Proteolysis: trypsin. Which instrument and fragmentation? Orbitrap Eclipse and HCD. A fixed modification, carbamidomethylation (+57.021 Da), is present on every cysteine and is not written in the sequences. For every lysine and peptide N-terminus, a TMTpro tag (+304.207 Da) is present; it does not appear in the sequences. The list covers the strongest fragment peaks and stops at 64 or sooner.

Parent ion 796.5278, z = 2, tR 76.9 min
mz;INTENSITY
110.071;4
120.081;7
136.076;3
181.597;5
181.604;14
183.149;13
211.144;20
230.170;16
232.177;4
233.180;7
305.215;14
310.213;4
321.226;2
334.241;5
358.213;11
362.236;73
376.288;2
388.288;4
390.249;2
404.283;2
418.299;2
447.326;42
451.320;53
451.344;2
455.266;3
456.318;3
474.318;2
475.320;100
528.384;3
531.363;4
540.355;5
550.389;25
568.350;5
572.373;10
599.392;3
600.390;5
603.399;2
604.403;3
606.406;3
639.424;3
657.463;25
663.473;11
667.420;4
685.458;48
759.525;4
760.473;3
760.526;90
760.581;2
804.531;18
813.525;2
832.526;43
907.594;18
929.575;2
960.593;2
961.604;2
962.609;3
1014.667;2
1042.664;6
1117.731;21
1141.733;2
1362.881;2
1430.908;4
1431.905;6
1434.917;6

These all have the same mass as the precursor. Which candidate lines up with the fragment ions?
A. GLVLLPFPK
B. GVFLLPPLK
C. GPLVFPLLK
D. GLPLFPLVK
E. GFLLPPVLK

D, GLPLFPLVK. Ion types: b and y; matched: 5 for A, 3 for B, 4 for C, 14 for D and 7 for E.

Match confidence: secure
Peaks accounted for: 451.32 y1, 550.39 y2, 663.47 y3, 760.53 y4, 907.59 y5, 1117.73 y7, 362.24 b1, 475.32 b2, 572.37 b3, 685.46 b4, 832.53 b5, 929.58 b6, 1042.66 b7, 1141.73 b8, 334.24 a1, 447.33 a2, 657.46 a4, 804.53 a5, 1014.67 a7, 183.15 int(LP-28), 211.14 int(LP), 310.21 int(PLV), 358.21 int(PLF), 455.27 int(PLFP), 568.35 int(PLFPL), 667.42 int(PLFPLV), 120.08 immonium F, 305.22 intact tag